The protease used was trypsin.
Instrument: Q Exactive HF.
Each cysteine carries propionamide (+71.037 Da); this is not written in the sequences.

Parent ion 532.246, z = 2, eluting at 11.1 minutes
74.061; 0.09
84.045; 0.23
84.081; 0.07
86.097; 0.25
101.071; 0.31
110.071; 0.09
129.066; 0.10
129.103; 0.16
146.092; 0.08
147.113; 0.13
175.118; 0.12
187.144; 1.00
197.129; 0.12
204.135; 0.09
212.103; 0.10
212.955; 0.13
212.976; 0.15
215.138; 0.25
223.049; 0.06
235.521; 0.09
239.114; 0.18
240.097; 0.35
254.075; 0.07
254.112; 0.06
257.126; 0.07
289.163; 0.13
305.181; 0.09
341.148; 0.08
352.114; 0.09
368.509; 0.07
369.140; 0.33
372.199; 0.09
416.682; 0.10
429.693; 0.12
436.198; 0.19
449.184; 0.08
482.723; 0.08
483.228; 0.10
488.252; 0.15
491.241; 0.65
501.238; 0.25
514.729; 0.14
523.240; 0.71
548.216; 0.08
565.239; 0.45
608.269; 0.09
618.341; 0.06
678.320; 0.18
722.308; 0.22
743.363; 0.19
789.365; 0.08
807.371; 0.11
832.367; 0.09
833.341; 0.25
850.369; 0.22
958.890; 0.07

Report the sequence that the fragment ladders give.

Converting the precursor at m/z 532.246 (2+) to neutral mass gives 1062.477 Da.

Beginning at water plus a proton (19.018), read the y ions from the C-terminus:
y1 175.118: +156.100 = R
y2 289.163: +114.045 = N
y3 436.198: +147.035 = M(+15.99)
y4 565.239: +129.041 = E
y5 678.320: +113.081 = L/I
y6 807.371: +129.051 = E
Intact peptide (MH+) less the final y ion: 256.11 = maybe Q + Q

What the steps support is {256.11}ELEM[+15.9949]NR; they leave the rest open. Each L may be isoleucine.

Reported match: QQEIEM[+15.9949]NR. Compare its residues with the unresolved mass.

Gap 256.11 -> QQ (256.117)
Total: 1062.476 Da calculated, 1062.477 Da from the precursor.

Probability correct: 99%
Annotated peaks:
- y1, 175.118
- y2, 289.163
- y3, 436.198
- y4, 565.239
- y5, 678.320
- y6, 807.371
- b2, 257.126
- y3-CH4SO, 372.199
- y4-NH3, 548.216
- y6-H2O, 789.365
- b2-H2O, 239.114
- b2-NH3, 240.097
- b3-NH3, 369.140
- a1, 101.071
- p-H2O^2, 523.240
- imm. E-H2O, 84.045
- imm. L/I, 86.097